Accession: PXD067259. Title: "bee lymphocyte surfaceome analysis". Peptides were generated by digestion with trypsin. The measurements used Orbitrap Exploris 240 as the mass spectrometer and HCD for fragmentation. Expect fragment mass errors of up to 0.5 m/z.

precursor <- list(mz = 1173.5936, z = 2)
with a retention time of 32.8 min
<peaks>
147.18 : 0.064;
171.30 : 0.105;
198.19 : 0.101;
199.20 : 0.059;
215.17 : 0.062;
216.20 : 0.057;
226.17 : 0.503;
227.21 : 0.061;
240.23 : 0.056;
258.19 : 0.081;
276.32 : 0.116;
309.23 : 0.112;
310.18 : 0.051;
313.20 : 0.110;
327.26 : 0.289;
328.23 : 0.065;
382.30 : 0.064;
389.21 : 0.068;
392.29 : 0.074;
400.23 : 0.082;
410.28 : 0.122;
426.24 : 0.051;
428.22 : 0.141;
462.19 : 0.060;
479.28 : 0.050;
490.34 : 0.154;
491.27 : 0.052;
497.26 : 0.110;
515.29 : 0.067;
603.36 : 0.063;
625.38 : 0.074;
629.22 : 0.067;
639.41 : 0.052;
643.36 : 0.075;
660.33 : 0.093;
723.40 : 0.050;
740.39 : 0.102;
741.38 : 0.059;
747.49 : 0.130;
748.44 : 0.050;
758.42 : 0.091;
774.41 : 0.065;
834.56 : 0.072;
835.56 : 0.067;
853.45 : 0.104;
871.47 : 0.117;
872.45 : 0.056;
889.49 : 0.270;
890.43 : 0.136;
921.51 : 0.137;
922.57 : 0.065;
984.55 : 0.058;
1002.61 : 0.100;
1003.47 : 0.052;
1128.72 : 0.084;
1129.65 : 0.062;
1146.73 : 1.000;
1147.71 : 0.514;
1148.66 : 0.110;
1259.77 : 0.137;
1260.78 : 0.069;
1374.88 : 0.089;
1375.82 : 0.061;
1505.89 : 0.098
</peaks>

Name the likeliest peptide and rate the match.
VVPQTTSQMDIPQSSSGLTIEK (prob. 95%)

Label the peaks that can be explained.
1146.73	y11
1147.71	y11 13C
490.34	y4
1259.77	y12
921.51	y9
747.49	y7
276.32	y2
497.26	a5
171.30	a2
1505.89	y14
660.33	y6
1374.88	y13
1128.72	y11-H2O
258.19	y2-H2O
643.36	y6-NH3
834.56	y8
1260.78	y12 13C
389.21	y3
922.57	y9 13C
147.18	y1
603.36	y5
1375.82	y13 13C
491.27	y4 13C
748.44	y7 13C

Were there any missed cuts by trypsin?
There are none.

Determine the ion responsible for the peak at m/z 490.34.
You are looking at y4 at m/z 490.34, which corresponds to the last 4 residues (TIEK), charge 1+.

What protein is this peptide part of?
Longitudinals lacking protein, isoforms A/B/D/L isoform X1 (LOC725336, A0A7M7GUY0), residues 133 to 154.

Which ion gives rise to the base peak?
m/z: 1146.73 | Ion: y11 | Description: the last 11 residues (PQSSSGLTIEK), charge 1+